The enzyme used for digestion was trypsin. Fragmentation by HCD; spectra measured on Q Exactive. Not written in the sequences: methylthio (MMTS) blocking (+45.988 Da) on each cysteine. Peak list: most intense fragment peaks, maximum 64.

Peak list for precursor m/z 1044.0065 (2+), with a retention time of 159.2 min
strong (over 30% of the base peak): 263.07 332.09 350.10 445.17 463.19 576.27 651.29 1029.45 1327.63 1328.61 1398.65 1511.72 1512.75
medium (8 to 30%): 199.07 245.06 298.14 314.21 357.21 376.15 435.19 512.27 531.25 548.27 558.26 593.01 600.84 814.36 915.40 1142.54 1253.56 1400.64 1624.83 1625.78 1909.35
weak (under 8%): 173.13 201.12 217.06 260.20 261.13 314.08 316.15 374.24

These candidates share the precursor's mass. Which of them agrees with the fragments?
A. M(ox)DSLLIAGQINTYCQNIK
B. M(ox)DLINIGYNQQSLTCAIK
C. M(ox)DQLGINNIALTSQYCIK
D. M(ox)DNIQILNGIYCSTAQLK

Candidate A. Matched b and y ions by option: 15 for A, 3 for B, 2 for C and 2 for D.

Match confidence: 99%
Fragment ions: internal-SL-CO at 173.13; b2-CH4SO at 199.07; internal-SL at 201.12; b2-H2O at 245.06; y2 at 260.20; b2 at 263.07; internal-DSL-H2O at 298.14; internal-SLL at 314.21; internal-DSL at 316.15; b3-H2O at 332.09; b3 at 350.10; y3-NH3 at 357.21; y3 at 374.24; a4 at 435.19; b4-H2O at 445.17; b4 at 463.19; b5-CH4SO at 512.27; a5 at 548.27; b5-H2O at 558.26; b5 at 576.27; y5 at 651.29; y6 at 814.36; y7 at 915.40; y8 at 1029.45; y9 at 1142.54; y10-NH3 at 1253.56; y11 at 1327.63; y12 at 1398.65; y13 at 1511.72; y14 at 1624.83